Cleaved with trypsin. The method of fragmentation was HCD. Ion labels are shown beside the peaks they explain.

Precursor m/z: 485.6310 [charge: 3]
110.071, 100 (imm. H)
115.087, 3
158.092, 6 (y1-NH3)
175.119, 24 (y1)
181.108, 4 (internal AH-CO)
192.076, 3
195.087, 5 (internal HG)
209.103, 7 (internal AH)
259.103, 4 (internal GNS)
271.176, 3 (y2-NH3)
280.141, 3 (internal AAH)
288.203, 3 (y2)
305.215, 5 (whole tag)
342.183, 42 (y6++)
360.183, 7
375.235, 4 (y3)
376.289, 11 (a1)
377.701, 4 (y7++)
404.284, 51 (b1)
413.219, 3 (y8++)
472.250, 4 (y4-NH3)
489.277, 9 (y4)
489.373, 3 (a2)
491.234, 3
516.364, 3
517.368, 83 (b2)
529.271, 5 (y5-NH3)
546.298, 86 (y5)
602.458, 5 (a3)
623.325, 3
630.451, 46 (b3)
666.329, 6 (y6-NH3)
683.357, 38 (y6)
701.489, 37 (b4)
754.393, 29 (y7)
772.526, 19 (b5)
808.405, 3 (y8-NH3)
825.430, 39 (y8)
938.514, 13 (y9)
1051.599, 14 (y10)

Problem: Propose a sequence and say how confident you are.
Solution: (tmtpro)-VLIAAHGNSLR (0.99)

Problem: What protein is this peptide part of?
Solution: Phosphoglycerate mutase 2 (PGAM2, P15259), residues 181 to 191; number of other genes with the same peptide: 1.

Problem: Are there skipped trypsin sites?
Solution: There are none.

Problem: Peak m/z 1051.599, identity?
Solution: The identity of the m/z 1051.599 peak is y10: the last 10 residues (LIAAHGNSLR), charge 1+.

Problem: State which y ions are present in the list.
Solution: y1, y2, y3, y4, y5, y6, y7, y8, y9 and y10.